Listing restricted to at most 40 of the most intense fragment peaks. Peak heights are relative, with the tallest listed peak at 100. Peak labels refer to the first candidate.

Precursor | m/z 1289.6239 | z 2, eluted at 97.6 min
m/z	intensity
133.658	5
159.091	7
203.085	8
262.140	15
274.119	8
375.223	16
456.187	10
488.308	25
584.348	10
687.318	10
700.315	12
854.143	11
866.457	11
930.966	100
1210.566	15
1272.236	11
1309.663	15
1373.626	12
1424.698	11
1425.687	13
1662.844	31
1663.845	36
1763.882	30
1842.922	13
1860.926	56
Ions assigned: 262.140 is y2 +DK, 375.223 is y3 +I, 488.308 is y4 +I, 866.457 is y7 +TNY, 1309.663 is y12, 1424.698 is y13 +D, 1763.882 is y16 +PLE, 1860.926 is y17 +P, 930.966 is y17++, 203.085 is b2 +AM, 1842.922 is y17-H2O, 700.315 is b6-H2O, 274.119 is SW internal, 159.091 is imm. W
Match: AMLSWEPPLEDGGSEITNYIIDK, probability 0.90
Calculated monoisotopic mass: 2577.2309 Da
Precursor error: +0.9 ppm
Intensity explained: 66%
Protein match: Titin (Ttn, A2ASS6)
Position in protein: 21194-21216
Species: Mus musculus
Neutral mass: 2577.233 Da

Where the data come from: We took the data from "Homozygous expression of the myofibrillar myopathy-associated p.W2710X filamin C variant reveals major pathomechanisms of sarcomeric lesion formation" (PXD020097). The sample was taken from Mus musculus. Conditions of this sample: material: soleus muscle fiber sarcoplasm, laser-microdissected; extract: tryptic digest. Proteins were cut into peptides with trypsin. Which instrument? Q Exactive.